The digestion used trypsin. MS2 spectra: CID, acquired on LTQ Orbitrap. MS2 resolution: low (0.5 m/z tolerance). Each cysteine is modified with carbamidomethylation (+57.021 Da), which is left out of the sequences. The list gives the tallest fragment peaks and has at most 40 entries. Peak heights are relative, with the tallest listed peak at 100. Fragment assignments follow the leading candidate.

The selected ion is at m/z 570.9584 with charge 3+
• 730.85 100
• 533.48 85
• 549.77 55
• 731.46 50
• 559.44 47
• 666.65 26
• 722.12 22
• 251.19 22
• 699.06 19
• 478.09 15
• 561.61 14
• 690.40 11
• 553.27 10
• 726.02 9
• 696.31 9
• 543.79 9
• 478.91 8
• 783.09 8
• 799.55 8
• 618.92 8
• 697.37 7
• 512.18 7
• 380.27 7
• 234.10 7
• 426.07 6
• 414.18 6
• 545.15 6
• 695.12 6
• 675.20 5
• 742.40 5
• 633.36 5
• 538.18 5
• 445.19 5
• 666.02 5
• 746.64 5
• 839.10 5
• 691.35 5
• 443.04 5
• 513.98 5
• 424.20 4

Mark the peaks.
730.85,y(13)++
533.48,y(14)+++
559.44,y(10)++
666.65,y(12)++ or b(12)-H2O++
722.12,y(13)-H2O++
251.19,b(2)+
690.40,b(6)+
726.02,b(13)++
783.09,b(14)++
799.55,y(14)++
618.92,b(11)++
380.27,b(3)+
691.35,b(6)+ isotope

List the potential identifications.
LHEGRPNLGDM[Oxidation]ITNK, almost certain

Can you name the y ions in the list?
y10, y13 and y14.

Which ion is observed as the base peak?
The peak at m/z 730.85 comes from y(13)++, that is, the last 13 residues (EGRPNLGDMITNK), charge 2+.

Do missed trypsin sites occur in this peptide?
No missed sites.